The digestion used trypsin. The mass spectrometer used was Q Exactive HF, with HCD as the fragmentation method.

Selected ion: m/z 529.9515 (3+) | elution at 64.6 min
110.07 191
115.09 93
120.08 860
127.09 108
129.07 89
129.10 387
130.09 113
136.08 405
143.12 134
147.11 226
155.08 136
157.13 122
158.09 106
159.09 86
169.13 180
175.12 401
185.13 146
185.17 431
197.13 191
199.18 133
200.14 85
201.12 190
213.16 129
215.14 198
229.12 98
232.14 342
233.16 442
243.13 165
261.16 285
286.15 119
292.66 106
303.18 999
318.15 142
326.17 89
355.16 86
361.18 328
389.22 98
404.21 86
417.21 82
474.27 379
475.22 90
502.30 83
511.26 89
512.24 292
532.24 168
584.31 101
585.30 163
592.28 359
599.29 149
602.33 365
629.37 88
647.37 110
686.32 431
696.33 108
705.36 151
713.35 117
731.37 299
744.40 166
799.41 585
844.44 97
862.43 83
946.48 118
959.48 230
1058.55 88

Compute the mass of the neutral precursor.
Applying (m/z − 1.00728) × 3 yields 1586.833 Da.

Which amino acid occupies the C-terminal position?
Residue: arginine (R).

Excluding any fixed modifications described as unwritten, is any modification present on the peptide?
The answer is no.

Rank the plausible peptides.
- VIGPYVDIEQLEGR - near certain, 99%

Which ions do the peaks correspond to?
175.12 y1, 232.14 y2, 361.18 y3, 474.27 y4, 602.33 y5, 731.37 y6, 844.44 y7, 959.48 y8, 1058.55 y9, 213.16 b2, 629.37 b6, 744.40 b7, 158.09 y1-NH3, 584.31 y5-H2O, 585.30 y5-NH3, 292.66 y5-H2O++, 713.35 y6-H2O, 185.17 a2, 318.15 int(GPY), 417.21 int(GPYV), 475.22 int(PYVD), 136.08 immonium Y

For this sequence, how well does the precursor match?
Referenced to the computed m/z of 529.9508, the error is +1.4 ppm.

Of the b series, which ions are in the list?
b2, b6 and b7.